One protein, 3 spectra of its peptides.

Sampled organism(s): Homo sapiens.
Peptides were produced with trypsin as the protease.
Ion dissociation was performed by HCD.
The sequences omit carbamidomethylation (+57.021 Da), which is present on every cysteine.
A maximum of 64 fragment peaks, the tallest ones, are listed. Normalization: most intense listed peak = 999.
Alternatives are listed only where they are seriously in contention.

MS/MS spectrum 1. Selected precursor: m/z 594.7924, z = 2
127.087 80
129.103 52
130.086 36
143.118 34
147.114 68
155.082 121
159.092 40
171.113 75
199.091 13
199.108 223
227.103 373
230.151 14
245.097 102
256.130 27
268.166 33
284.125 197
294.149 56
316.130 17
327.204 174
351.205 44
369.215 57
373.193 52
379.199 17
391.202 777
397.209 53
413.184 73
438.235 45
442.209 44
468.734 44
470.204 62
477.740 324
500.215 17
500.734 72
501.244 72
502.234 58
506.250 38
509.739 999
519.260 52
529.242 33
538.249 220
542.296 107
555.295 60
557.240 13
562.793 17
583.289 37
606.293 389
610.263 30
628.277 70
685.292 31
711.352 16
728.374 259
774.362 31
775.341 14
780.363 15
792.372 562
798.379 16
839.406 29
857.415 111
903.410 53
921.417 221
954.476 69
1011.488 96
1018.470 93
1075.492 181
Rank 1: LGPEWSQPM(+15.99)K
Confidence: secure, 99%
Other contenders: nothing close
Fragment assignments: [(127.087, "internal GP-CO"), (129.103, "y1-H2O+"), (130.086, "y1-NH3+"), (143.118, "a2+"), (147.114, "y1+"), (155.082, "internal GP"), (159.092, "Imm-W"), (171.113, "b2+"), (199.108, "internal PE-CO"), (227.103, "internal PE"), (230.151, "y2-CH4SO+"), (245.097, "internal PM(+15.99)"), (268.166, "b3+"), (284.125, "internal GPE"), (294.149, "y2+"), (316.130, "internal EW"), (327.204, "y3-CH4SO+"), (369.215, "a4+"), (373.193, "y3-H2O+"), (379.199, "b4-H2O+"), (391.202, "y3+"), (397.209, "b4+"), (413.184, "internal PEW"), (470.204, "internal GPEW"), (477.740, "y8-CH4SO++"), (500.215, "internal PEWS"), (500.734, "y8-H2O++"), (502.234, "y4-NH3+"), (506.250, "y9-CH4SO++"), (509.739, "y8++"), (519.260, "y4+"), (529.242, "y9-H2O++"), (538.249, "y9++"), (542.296, "y5-CH4SO+"), (555.295, "a5+"), (562.793, "precursor-CH4SO++"), (583.289, "b5+"), (606.293, "y5+"), (628.277, "internal PEWSQ"), (728.374, "y6-CH4SO+"), (774.362, "y6-H2O+"), (775.341, "y6-NH3+"), (780.363, "b7-H2O+"), (792.372, "y6+"), (798.379, "b7+"), (857.415, "y7-CH4SO+"), (903.410, "y7-H2O+"), (921.417, "y7+"), (954.476, "y8-CH4SO+"), (1011.488, "y9-CH4SO+"), (1018.470, "y8+"), (1075.492, "y9+")]

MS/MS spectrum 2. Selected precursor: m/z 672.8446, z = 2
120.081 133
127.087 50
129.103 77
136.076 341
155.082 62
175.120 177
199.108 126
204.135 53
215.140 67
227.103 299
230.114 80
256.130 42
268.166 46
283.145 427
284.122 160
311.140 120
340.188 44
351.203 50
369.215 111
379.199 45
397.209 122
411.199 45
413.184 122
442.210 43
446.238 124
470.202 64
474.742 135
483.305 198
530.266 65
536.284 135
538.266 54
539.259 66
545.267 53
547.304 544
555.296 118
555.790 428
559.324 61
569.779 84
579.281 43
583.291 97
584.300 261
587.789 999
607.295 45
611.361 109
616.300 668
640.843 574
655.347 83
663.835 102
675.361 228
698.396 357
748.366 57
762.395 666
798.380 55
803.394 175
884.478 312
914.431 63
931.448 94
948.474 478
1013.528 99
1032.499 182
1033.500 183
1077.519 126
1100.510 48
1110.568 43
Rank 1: LGPEWSQPM(+15.99)KR
Confidence: secure, 99%
Other contenders: nothing close
Fragment assignments: [(127.087, "internal GP-CO"), (155.082, "internal GP"), (175.120, "y1+"), (199.108, "internal PE-CO"), (227.103, "internal PE"), (268.166, "b3+"), (369.215, "a4+"), (379.199, "b4-H2O+"), (397.209, "b4+"), (413.184, "internal PEW"), (470.202, "internal GPEW"), (474.742, "y7++"), (483.305, "y4-CH4SO+"), (539.259, "y8++"), (547.304, "y4+"), (555.296, "a5+"), (555.790, "y9-CH4SO++"), (579.281, "y9-NH3++"), (583.291, "b5+"), (584.300, "y10-CH4SO++"), (587.789, "y9++"), (607.295, "y10-H2O++"), (611.361, "y5-CH4SO+"), (616.300, "y10++"), (640.843, "precursor-CH4SO++"), (663.835, "precursor-H2O++"), (675.361, "y5+"), (698.396, "y6-CH4SO+"), (762.395, "y6+"), (798.380, "b7+"), (884.478, "y7-CH4SO+"), (931.448, "y7-NH3+"), (948.474, "y7+"), (1077.519, "y8+"), (1110.568, "y9-CH4SO+")]

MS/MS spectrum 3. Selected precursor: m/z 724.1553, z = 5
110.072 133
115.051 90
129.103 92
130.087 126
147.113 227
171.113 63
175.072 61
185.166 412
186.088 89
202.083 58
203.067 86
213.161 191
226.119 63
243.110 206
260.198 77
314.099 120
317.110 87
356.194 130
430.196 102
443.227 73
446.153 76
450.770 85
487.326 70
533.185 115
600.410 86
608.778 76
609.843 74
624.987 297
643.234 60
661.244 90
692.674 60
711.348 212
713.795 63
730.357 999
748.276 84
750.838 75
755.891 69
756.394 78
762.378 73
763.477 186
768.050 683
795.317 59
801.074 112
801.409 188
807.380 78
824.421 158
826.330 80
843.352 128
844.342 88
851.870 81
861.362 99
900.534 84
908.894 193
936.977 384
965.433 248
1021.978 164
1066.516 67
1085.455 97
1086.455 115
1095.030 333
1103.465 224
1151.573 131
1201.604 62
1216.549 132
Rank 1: DSENSQSLGGQIVLGGSDPQHYEGNFHYINLIK
Confidence: secure, 99%
Other contenders: nothing close
Fragment assignments: [(110.072, "Imm-H"), (115.051, "internal GG"), (129.103, "y1-H2O+"), (130.087, "y1-NH3+"), (147.113, "y1+"), (171.113, "internal LG"), (175.072, "a2+"), (185.166, "internal IV-CO"), (186.088, "internal GQ"), (202.083, "internal NS"), (203.067, "b2+"), (213.161, "internal IV"), (226.119, "internal PQ"), (243.110, "internal GGQ"), (260.198, "y2+"), (314.099, "b3-H2O+"), (317.110, "internal GGSD"), (356.194, "internal LGGQ"), (446.153, "b4+"), (450.770, "y7++"), (487.326, "y4+"), (533.185, "b5+"), (600.410, "y5+"), (609.843, "y10++"), (624.987, "y15+++"), (643.234, "b6-H2O+"), (661.244, "b6+"), (711.348, "y18+++"), (730.357, "y19+++"), (748.276, "b7+"), (755.891, "y12++"), (756.394, "y12++ iso1"), (763.477, "y6+"), (768.050, "y20+++"), (801.074, "y21+++"), (801.409, "y21+++ iso1"), (824.421, "y13++"), (843.352, "b8-H2O+"), (844.342, "b8-NH3+"), (861.362, "b8+"), (900.534, "y7+"), (936.977, "y15++"), (1066.516, "y18++"), (1085.455, "b11-H2O+"), (1086.455, "b11-H2O+ iso1"), (1095.030, "y19++"), (1103.465, "b11+"), (1151.573, "y20++"), (1216.549, "b12+")]

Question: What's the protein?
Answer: Renin (REN, P00797).

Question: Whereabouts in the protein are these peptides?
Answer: LGPEWSQPMK (56-65), LGPEWSQPMKR (56-66), DSENSQSLGGQIVLGGSDPQHYEGNFHYINLIK (231-263).

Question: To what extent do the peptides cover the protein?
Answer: Of the 406 residues in the protein, the peptides cover 44, or 11%.